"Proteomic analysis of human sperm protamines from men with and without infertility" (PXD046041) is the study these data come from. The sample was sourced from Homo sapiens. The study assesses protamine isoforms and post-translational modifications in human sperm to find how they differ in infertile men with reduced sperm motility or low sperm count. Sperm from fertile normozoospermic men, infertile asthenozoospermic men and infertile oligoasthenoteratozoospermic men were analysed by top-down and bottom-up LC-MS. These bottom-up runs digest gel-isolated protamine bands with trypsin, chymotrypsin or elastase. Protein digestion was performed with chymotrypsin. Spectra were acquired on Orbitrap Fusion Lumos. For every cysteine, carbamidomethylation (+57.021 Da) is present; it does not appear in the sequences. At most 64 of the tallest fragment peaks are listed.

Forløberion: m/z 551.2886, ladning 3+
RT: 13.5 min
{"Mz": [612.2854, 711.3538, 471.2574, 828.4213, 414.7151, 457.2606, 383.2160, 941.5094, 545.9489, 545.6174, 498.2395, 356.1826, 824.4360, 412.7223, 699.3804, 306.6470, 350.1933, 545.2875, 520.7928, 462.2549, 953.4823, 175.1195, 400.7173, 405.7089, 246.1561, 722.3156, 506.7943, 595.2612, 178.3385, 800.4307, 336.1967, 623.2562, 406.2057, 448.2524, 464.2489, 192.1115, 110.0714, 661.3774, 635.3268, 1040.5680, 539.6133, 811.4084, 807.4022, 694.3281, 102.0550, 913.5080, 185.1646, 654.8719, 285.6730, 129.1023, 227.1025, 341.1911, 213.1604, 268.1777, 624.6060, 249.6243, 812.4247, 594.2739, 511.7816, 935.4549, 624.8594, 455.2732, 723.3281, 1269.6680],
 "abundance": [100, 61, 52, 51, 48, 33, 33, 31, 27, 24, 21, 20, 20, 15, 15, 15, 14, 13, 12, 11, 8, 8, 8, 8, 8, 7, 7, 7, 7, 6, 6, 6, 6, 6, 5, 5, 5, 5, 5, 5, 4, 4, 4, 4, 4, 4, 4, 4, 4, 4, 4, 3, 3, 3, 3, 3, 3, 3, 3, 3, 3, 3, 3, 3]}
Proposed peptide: KRTSPEELVNDHAR (confidence 90%)
PTMs: none; Molecular formula: C68H114N24O24; Mass error: +0.1 ppm; Explained intensity: 84%; Cleavages seen: 9 of 13; Order taken from the database: K1-P5
Peak assignments:
m/z 175.1195: y1
m/z 246.1561: y2
m/z 383.2160: y3
m/z 192.1115: y3^2+
m/z 498.2395: y4
m/z 249.6243: y4^2+
m/z 612.2854: y5
m/z 306.6470: y5^2+
m/z 711.3538: y6
m/z 356.1826: y6^2+
m/z 824.4360: y7
m/z 412.7223: y7^2+
m/z 953.4823: y8
m/z 285.6730: b5^2+
m/z 699.3804: b6
m/z 350.1933: b6^2+
m/z 828.4213: b7
m/z 414.7151: b7^2+
m/z 941.5094: b8
m/z 471.2574: b8^2+
m/z 1040.5680: b9
m/z 520.7928: b9^2+
m/z 635.3268: b11^2+
m/z 594.2739: y5-H2O
m/z 595.2612: y5-NH3
m/z 694.3281: y6-NH3
m/z 268.1777: b2-NH3
m/z 455.2732: b4-H2O
m/z 341.1911: b6-H2O^2+
m/z 405.7089: b7-H2O^2+
m/z 406.2057: b7-NH3^2+
m/z 462.2549: b8-H2O^2+
m/z 511.7816: b9-H2O^2+
m/z 800.4307: a7
m/z 913.5080: a8
m/z 545.2875: prec-H2O^3+
m/z 545.6174: prec-NH3^3+
m/z 185.1646: LV-CO internal
m/z 213.1604: LV internal
m/z 227.1025: PE internal
m/z 102.0550: Imm-E
m/z 110.0714: Imm-H
m/z 545.9489: prec-NH3^3+ iso1